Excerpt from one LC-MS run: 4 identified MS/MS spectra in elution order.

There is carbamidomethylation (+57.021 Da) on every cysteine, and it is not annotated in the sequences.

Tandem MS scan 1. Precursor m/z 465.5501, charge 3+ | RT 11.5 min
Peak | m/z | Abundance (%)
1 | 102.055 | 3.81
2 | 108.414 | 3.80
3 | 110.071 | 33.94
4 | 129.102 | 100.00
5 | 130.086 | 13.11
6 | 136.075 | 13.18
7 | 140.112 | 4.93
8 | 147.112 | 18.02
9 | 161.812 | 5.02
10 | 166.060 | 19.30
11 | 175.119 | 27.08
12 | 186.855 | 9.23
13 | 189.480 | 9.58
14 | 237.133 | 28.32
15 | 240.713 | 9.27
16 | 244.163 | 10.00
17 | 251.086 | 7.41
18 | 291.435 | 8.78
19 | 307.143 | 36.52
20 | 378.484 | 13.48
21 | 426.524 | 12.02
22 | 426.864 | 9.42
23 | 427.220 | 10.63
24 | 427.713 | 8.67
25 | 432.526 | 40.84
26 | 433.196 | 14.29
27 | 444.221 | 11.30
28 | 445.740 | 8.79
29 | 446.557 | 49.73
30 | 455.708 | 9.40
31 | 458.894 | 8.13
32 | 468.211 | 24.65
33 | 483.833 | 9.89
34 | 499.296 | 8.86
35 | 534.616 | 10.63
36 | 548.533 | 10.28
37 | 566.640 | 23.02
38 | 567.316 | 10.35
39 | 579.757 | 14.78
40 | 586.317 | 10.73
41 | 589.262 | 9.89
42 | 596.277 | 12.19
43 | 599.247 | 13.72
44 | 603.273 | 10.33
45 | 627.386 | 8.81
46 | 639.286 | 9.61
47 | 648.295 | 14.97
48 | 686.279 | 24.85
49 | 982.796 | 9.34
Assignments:
mz,ion
147.112,y1
307.143,y2
599.247,y4
686.279,y5
579.757,y9++
648.295,y10++
432.526,y10+++
237.133,b2
129.102,y1-H2O
130.086,y1-NH3
639.286,y10-H2O++
102.055,immonium E
110.071,immonium H
136.075,immonium Y
Likeliest peptide: VHTNEKSYECK (prob. 99%)

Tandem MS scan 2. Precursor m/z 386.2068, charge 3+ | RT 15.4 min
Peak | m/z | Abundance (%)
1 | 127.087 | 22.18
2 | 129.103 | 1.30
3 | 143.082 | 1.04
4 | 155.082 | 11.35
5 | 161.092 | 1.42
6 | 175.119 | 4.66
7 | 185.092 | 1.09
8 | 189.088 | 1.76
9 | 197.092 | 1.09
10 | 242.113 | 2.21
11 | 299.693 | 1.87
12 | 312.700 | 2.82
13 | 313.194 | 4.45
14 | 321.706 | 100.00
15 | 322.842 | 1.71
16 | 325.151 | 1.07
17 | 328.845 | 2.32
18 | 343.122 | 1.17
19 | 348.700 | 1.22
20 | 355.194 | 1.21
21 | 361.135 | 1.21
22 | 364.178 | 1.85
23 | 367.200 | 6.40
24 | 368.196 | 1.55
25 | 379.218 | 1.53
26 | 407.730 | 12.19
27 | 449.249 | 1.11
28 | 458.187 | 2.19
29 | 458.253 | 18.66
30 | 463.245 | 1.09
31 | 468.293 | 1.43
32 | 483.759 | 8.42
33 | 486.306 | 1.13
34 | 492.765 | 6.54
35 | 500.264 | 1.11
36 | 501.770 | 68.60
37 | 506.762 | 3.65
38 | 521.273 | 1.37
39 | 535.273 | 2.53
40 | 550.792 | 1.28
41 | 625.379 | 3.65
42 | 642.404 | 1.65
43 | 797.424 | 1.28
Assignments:
mz,ion
175.119,y1
642.404,y5
321.706,y5++
379.218,y6++
407.730,y7++
458.253,y8++
501.770,y9++
367.200,y10+++
155.082,b2
242.113,b3
625.379,y5-NH3
312.700,y5-H2O++
313.194,y5-NH3++
797.424,y7-NH3
449.249,y8-H2O++
492.765,y9-H2O++
325.151,b4-H2O
127.087,a2
161.092,internal-ST-CO
185.092,internal-PS
189.088,internal-ST
361.135,internal-STGD
458.187,internal-PSTGD
468.293,internal-PTLR
Likeliest peptide: GPSTGDPTLRR (prob. 99%)

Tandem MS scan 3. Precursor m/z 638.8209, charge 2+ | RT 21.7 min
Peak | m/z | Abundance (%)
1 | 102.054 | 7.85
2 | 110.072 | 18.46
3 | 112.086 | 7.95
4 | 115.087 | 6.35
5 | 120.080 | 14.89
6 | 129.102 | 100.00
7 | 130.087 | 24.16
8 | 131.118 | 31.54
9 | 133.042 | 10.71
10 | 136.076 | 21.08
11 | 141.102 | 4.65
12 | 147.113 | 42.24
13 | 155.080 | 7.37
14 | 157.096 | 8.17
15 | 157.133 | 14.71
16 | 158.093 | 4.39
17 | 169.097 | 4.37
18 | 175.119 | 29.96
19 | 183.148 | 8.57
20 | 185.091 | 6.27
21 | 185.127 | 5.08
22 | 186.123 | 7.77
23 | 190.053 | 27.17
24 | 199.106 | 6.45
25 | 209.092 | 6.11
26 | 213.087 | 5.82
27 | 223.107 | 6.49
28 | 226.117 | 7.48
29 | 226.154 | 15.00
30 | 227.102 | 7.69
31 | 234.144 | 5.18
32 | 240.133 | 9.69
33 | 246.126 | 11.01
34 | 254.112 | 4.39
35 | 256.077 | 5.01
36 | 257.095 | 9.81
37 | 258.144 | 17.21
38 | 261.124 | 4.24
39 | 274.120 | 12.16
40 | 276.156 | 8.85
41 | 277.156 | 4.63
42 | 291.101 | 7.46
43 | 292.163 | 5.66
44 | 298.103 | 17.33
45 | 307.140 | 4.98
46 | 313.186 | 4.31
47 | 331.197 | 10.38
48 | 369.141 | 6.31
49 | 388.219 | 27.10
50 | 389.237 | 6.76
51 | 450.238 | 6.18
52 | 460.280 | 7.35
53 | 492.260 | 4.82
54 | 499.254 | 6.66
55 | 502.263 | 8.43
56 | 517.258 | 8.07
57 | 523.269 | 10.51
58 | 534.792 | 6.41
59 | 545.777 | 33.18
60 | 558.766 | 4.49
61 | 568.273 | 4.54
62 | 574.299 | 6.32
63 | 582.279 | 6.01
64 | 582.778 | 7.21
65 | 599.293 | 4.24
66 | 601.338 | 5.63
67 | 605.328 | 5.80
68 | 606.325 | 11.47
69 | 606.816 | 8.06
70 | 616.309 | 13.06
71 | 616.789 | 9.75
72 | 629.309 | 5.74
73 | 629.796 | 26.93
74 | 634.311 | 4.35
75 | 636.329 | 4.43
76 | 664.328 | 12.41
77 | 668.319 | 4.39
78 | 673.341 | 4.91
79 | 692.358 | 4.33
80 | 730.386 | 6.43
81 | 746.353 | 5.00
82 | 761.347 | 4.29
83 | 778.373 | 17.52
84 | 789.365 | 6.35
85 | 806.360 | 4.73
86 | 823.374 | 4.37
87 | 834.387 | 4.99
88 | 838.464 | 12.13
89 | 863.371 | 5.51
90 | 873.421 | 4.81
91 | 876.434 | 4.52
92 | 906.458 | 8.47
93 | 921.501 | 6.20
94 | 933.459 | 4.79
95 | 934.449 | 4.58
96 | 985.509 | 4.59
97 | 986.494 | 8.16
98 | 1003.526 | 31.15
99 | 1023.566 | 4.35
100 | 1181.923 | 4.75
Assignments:
mz,ion
147.113,y1
234.144,y2
331.197,y3
388.219,y4
517.258,y5
664.328,y6
778.373,y7
906.458,y8
1003.526,y9
502.263,y9++
582.279,y10++
274.120,b2
129.102,y1-H2O
130.087,y1-NH3
313.186,y3-H2O
499.254,y5-H2O
761.347,y7-NH3
985.509,y9-H2O
986.494,y9-NH3
246.126,a2
616.309,internal-PKNFE
102.054,immonium E
120.080,immonium F
133.042,immonium C(cam)
582.778,y10++ M+1
Likeliest peptide: LCPKNFEGPSK (prob. 99%)

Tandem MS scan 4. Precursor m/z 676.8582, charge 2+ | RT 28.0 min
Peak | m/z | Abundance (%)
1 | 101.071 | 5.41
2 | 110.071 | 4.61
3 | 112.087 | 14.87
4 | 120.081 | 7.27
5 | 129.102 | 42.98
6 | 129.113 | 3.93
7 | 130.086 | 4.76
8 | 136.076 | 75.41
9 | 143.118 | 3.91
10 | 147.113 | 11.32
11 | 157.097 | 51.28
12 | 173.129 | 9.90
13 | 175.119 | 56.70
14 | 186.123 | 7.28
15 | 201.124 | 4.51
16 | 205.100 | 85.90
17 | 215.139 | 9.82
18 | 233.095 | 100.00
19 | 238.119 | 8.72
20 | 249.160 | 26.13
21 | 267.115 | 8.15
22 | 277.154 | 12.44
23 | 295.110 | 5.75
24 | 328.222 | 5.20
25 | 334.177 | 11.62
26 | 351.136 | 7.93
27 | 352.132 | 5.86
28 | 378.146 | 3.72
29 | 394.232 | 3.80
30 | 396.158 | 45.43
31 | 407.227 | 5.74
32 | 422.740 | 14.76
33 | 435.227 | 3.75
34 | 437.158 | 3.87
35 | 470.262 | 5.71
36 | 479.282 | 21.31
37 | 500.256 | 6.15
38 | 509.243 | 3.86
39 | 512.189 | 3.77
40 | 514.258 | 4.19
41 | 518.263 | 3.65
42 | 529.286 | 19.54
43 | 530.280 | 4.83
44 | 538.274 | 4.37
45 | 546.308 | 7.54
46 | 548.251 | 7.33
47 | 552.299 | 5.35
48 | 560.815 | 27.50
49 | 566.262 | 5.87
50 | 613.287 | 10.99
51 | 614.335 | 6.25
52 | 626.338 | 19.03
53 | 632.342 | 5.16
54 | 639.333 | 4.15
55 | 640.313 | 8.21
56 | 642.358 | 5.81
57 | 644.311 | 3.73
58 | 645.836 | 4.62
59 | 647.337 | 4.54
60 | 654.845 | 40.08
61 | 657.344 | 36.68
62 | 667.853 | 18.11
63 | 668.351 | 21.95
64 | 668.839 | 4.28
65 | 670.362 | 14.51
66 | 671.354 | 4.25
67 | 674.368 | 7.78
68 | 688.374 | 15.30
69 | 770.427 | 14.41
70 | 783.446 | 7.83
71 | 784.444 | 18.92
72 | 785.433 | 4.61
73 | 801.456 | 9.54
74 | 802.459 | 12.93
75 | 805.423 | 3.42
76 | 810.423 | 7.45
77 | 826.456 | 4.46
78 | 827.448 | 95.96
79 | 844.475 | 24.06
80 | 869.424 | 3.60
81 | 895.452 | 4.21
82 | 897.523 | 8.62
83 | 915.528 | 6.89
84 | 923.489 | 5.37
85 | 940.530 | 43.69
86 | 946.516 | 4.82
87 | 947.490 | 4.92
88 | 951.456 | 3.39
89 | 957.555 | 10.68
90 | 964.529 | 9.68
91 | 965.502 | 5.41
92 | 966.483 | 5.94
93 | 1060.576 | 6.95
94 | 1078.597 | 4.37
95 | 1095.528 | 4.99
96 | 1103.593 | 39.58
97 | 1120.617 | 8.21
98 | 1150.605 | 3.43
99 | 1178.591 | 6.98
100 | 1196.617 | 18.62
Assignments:
mz,ion
175.119,y1
546.308,y4
674.368,y5
394.232,y6++
844.475,y7
422.740,y7++
957.555,y8
479.282,y8++
1120.617,y9
560.815,y9++
626.338,y10++
233.095,b2
396.158,b3
509.243,b4
566.262,b5
1178.591,b10
529.286,y4-NH3
657.344,y5-NH3
770.427,y6-NH3
826.456,y7-H2O
827.448,y7-NH3
940.530,y8-NH3
1103.593,y9-NH3
552.299,y9-NH3++
378.146,b3-H2O
548.251,b5-H2O
205.100,a2
1150.605,a10
667.853,precursor-H2O++
668.351,precursor-NH3++
249.160,internal-YL-CO
267.115,internal-MY-CO
277.154,internal-YL
295.110,internal-MY
334.177,internal-YLG
500.256,internal-QSQR
101.071,immonium Q
112.087,immonium R-NH3
129.113,immonium R
136.076,immonium Y
Likeliest peptide: TMYLGIQSQRR (prob. 99%)

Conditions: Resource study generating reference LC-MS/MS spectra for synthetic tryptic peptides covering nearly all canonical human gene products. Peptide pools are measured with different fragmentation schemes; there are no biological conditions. Sample details: run type: standard. The fragments were produced by HCD. No biological sample was used; the peptides were synthesised.